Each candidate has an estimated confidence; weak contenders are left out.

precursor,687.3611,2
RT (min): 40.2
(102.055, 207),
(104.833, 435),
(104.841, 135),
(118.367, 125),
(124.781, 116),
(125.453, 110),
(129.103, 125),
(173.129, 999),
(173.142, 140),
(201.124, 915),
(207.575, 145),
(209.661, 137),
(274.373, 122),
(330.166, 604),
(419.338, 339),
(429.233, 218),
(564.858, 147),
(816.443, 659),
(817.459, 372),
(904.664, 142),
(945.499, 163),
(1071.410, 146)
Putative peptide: SIEVEPVGAHHAK (prob. 90%)
Formula: C60H96N18O19; Calculated mass: 1372.7099 Da; Error: -1.6 ppm; Share of listed intensity explained: 60%; Backbone bonds with an ion: 4 of 12; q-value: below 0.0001; Neutral mass: 1372.708 Da; Order not shown by the fragments: S1-I2, P6-K13
Assigned peaks: 173.129 is a2, 201.124 is b2, 816.443 is y8, 330.166 is b3, 429.233 is b4, 102.055 is imm. E, 945.499 is y9, 129.103 is y1-H2O

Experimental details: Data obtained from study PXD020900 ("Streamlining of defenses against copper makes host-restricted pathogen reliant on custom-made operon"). Taxon: Bordetella bronchiseptica. Digestion enzyme: trypsin. Instrument | Q Exactive.